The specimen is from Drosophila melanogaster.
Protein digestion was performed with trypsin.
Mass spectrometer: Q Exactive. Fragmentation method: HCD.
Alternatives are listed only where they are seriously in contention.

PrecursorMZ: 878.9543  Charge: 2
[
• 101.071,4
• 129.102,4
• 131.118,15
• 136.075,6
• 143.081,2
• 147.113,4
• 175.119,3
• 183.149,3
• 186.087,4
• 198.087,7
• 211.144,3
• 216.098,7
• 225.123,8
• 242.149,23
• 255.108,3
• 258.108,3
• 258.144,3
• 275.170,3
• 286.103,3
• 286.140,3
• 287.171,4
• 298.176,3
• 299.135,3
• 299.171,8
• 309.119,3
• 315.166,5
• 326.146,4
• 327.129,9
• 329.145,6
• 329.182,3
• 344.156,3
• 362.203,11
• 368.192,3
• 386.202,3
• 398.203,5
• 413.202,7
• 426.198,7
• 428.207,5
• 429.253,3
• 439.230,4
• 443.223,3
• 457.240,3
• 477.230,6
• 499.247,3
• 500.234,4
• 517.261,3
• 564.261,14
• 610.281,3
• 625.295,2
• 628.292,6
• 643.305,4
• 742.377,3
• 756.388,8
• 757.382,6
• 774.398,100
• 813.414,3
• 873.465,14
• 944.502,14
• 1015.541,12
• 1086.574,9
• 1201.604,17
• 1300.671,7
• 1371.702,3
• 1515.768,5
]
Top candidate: LQGSAVDAAAVPLSDSQK
Match confidence: 0.99
Elemental formula: C74H125N21O28 | Calculated monoisotopic mass: 1755.9003 Da | Precursor error: -3.6 ppm | Matched intensity: 79% | Bond coverage: 15 of 17 | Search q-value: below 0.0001 | From protein: Protein 4.1 homolog (cora, Q9V8R9) | Location: 666-683 | Neutral mass: 1755.894 Da | Residues whose order the peaks leave open: L1-Q2, P12-L13
Ion assignments: y7 at 774.398 | b2 at 242.149 | y12 at 1201.604 | y5 at 564.261 | y8 at 873.465 | y9 at 944.502 | y10 at 1015.541 | y3 at 362.203 | y11 at 1086.574 | b3 at 299.171 | b2-NH3 at 225.123 | y7-H2O at 756.388 | SQ internal at 216.098 | SQ-H2O internal at 198.087 | PLSD internal at 413.202 | y13 at 1300.671 | y4 at 477.230 | DAAA internal at 329.145 | PLSDSQ internal at 628.292 | GSAV internal at 315.166 | y16 at 1515.768 | QG internal at 186.087 | immonium Q at 101.071 | b5-H2O at 439.230 | PLSDS internal at 500.234 | y1-H2O at 129.102 | y1 at 147.113 | QGSA internal at 344.156 | DAA internal at 258.108 | b4 at 386.202 | b5 at 457.240 | y2-NH3 at 258.144 | b4-H2O at 368.192 | b9 at 813.414 | PL-CO internal at 183.149 | AVD internal at 286.140 | PL internal at 211.144 | b8 at 742.377 | y14 at 1371.702 | PLS internal at 298.176 | y2 at 275.170 | AA internal at 143.081